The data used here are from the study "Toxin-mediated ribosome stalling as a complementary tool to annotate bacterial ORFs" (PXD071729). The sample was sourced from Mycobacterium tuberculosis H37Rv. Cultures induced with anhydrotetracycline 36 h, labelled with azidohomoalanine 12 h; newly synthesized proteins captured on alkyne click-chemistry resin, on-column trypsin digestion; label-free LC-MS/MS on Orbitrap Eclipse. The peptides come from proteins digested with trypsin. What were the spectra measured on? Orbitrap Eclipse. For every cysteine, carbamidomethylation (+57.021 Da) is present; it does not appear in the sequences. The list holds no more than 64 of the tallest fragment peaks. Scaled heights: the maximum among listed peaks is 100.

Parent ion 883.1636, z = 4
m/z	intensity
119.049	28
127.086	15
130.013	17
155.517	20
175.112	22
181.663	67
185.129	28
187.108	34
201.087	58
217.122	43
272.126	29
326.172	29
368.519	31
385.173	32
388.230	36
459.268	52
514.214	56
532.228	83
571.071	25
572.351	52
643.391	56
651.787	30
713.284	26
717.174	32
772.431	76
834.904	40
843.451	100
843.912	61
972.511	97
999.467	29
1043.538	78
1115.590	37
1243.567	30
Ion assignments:
185.129 int AL
201.087 b_2
272.126 int AAE
385.173 b_4-H2O
388.230 y_4
459.268 y_5
514.214 b_5-H2O
532.228 b_5
572.351 y_6
643.391 y_7
772.431 y_8
972.511 y_10
Best candidate: AETTEPPSDAGTSQADAMALAAEAEAAEAEALAAAAR - probable
Molecular formula: C144H233N41O60S | Calculated monoisotopic mass: 3528.6162 Da | Precursor error: +2.6 ppm | Explained intensity: 45% | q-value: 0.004 | Source protein: Uncharacterized protein Rv1363c (Rv1363c, P9WLZ9) | Location: 2-38 | Taxon: Mycobacterium tuberculosis | Order not shown by the fragments: A1-E2, T3-E5, P6-A27, E28-A29, A34-R37